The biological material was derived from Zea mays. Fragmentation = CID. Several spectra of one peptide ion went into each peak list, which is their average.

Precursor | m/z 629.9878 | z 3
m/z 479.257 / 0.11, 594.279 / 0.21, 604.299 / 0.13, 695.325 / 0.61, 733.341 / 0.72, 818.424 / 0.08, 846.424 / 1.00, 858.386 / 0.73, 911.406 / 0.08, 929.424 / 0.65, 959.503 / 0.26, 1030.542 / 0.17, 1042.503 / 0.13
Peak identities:
  479.26 y4
  594.28 y5
  604.30 b5
  695.33 y6
  733.34 b6
  818.42 a7
  846.42 b7
  858.39 y7
  911.41 y8-H2O
  929.42 y8
  959.50 b8
  1030.54 b9
  1042.50 y9
Potential peptides:
  KQFAEELLAYTDAFNK [99%]
Modifications: none
Calculated mass: 1886.9414 Da
Cleavages seen: 8 of 15